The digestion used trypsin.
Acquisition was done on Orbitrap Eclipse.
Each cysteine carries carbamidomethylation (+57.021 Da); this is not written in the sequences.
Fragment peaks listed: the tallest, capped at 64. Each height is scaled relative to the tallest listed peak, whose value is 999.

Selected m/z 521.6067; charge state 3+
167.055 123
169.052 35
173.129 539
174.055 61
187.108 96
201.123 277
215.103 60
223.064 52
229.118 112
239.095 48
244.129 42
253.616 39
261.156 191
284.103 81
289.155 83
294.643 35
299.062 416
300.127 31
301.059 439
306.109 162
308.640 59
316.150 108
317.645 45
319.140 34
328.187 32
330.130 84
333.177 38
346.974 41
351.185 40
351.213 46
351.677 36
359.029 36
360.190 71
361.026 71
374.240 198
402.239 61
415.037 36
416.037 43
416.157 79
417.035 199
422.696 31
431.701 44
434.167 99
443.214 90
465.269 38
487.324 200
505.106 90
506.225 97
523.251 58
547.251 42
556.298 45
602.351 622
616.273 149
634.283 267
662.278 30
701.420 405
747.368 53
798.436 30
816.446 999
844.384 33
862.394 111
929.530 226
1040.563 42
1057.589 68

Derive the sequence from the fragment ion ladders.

From precursor m/z 521.6067 and charge 3+, the neutral mass comes to 1561.798 Da.

Beginning at water plus a proton (19.018), read the y ions from the C-terminus:
y2 261.156: +242.138 = maybe E + L/I, or K + N; order not shown
y3 374.240: +113.084 = L/I
y4 487.324: +113.084 = L/I
y5 602.351: +115.027 = D
y6 701.420: +99.069 = V
y7 816.446: +115.026 = D
y8 929.530: +113.084 = L/I
y9 1057.589: +128.059 = Q
What is left from the last y ion to MH+: 505.22 = a gap that this step does not resolve

b ions: N-terminus first, starting mass one proton (1.007):
b2 201.123: +200.116 = maybe L/I + S, or T + V; order not shown
b3 316.150: +115.027 = D
b4 506.225: +190.075 = W(+3.99)
b5 634.283: +128.058 = Q
b6 747.368: +113.085 = L/I
b7 862.394: +115.026 = D

Partial sequence: [200.116 Da]DW(kyn)QLDVDLL[242.138 Da]. L stands for leucine or isoleucine, which have the same mass.

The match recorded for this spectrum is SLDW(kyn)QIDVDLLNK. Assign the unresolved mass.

The gap of 200.116 is SL, calculated 200.116.
The gap of 242.138 is NK, calculated 242.138.
Whole peptide: calculated 1561.799 Da, measured 1561.798.

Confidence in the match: 0.90
Peak assignments:
816.446: y(7)
602.351: y(5)
173.129: a(2)
701.420: y(6)
201.123: b(2)
634.283: b(5)
929.530: y(8)
487.324: y(4)
374.240: y(3)
261.156: y(2)
306.109: internal DW(kyn)
616.273: b(5)-H2O
229.118: internal LD
862.394: b(7)
316.150: b(3)
434.167: internal DW(kyn)Q
506.225: b(4)
187.108: internal DV-CO
443.214: internal IDVD
330.130: internal DVD
1057.589: y(9)
215.103: internal DV
747.368: b(6)
351.213: y(6)^2+
547.251: internal LDW(kyn)Q
1040.563: y(9)-NH3
244.129: y(2)-NH3
465.269: y(8)^2+
319.140: internal W(kyn)Q
844.384: b(7)-H2O
328.187: internal IDV
798.436: y(7)-H2O